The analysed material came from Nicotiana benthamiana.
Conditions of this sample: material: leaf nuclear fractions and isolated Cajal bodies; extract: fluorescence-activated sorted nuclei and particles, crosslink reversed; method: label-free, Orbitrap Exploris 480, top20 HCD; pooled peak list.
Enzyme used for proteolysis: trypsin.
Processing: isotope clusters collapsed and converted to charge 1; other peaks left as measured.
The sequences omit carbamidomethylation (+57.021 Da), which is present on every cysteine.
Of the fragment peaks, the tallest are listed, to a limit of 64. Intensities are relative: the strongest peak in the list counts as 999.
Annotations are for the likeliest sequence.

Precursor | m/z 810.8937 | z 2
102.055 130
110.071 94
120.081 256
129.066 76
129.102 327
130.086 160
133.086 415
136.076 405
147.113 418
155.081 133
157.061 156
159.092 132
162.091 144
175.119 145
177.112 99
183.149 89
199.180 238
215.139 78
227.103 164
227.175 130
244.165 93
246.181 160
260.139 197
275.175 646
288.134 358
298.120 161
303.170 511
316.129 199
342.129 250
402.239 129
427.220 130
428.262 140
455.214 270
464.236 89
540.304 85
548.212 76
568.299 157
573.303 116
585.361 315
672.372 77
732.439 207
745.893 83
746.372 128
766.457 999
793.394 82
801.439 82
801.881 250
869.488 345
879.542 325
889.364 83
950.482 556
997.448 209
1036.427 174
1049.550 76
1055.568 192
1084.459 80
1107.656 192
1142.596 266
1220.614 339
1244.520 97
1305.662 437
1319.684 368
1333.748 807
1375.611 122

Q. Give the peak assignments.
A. a_1+ at 102.055, Imm-H at 110.071, Imm-F at 120.081, y_1-H2O+ at 129.102, y_1-NH3+ at 130.086, Imm-Y at 136.076, y_1+ at 147.113, Imm-W at 159.092, y_2+ at 246.181, a_2+ at 288.134, b_2-H2O+ at 298.120, b_2+ at 316.129, b_4-H2O+ at 548.212, y_5+ at 585.361, y_11++ at 746.372, y_7+ at 869.488, b_6+ at 889.364, b_7+ at 1036.427, y_8+ at 1055.568, y_9+ at 1142.596, b_9-H2O+ at 1244.520, y_10+ at 1305.662, b_10+ at 1375.611

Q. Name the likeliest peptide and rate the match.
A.
1. EWYSWHFPELVK: 0.99